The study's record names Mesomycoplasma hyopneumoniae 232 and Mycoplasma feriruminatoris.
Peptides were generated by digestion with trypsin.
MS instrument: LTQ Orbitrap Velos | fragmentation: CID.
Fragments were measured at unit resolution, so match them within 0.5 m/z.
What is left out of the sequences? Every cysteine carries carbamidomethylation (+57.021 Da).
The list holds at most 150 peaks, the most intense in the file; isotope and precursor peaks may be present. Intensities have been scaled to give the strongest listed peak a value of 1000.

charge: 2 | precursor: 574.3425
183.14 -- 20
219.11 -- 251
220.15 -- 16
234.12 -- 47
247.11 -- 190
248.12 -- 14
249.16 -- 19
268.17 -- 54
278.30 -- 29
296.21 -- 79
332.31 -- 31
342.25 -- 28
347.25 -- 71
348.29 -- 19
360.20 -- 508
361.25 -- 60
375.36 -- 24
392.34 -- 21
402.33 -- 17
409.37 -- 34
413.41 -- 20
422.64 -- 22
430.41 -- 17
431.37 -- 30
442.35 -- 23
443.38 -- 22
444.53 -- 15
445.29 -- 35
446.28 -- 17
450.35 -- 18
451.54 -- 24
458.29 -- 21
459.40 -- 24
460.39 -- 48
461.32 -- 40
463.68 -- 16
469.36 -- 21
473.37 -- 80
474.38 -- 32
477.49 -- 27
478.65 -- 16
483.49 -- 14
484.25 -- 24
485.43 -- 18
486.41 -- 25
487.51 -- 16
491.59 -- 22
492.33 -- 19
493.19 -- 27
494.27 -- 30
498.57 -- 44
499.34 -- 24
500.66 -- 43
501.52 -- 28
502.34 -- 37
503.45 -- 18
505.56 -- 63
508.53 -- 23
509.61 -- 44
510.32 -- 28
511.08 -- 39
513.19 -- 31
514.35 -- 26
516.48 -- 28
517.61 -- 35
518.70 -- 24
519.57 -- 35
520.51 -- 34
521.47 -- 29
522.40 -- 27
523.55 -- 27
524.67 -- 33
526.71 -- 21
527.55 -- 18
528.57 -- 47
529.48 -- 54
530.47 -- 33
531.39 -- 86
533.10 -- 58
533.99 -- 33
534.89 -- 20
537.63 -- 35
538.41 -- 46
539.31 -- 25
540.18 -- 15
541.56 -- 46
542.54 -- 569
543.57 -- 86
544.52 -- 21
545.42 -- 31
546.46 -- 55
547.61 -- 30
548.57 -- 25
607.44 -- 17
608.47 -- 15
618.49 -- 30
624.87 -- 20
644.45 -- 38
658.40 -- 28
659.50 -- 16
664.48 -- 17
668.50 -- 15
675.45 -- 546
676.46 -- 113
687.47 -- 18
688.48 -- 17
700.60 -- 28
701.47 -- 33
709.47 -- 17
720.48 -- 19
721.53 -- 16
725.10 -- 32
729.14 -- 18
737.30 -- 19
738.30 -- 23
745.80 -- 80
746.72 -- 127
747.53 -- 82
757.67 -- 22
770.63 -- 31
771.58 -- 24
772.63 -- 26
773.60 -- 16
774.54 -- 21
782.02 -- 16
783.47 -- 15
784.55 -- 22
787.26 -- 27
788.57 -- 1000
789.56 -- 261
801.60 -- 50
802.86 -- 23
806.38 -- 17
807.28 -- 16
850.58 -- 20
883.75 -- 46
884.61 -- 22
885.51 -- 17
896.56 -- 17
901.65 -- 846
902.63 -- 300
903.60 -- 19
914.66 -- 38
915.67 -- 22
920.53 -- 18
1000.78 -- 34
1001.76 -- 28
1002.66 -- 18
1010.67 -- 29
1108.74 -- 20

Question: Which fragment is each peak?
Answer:
  219.11 a2
  234.12 y2
  247.11 b2
  332.31 a3
  342.25 b3-H2O
  347.25 y3
  360.20 b3
  361.25 b3 13C
  460.39 y4
  473.37 b4
  474.38 b4 13C
  658.40 y6-NH3
  659.50 y6-NH3 13C
  675.45 y6
  676.46 y6 13C
  788.57 y7
  789.56 y7 13C
  801.60 b7
  901.65 y8
  902.63 y8 13C
  914.66 b8
  915.67 b8 13C
  1000.78 y9

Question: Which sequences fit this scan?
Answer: M[Oxidation]VILTNILSK
Confidence: very strong

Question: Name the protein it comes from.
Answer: PTS EIIB type-2 domain-containing protein (mhp572, Q5ZZY5, Mesomycoplasma hyopneumoniae), residues 68 to 77.